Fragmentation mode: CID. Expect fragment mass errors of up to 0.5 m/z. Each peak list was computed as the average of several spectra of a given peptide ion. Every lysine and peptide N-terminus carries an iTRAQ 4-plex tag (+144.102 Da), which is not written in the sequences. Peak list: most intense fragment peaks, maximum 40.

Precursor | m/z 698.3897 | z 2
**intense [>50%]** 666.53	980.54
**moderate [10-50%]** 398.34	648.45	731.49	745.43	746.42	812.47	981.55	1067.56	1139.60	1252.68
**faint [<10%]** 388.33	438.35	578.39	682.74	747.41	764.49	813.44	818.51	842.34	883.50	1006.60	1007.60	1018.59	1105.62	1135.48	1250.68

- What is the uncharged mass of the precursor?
  (m/z − 1.00728) × 2 = 1394.765 Da.

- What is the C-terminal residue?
  Residue: lysine (K).

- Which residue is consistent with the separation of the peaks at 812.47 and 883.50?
  Spacing 71.03 -> alanine (A), residue mass 71.04.

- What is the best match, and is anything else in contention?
  LASPAFSEASK 0.99

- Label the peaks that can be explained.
  980.54 → y8
981.55 → y8 isotope
398.34 → b3-H2O
1067.56 → y9
812.47 → y6
731.49 → b6
388.33 → a3
883.50 → y7
578.39 → y4
1018.59 → b9
813.44 → y6 isotope
1105.62 → b10
818.51 → b7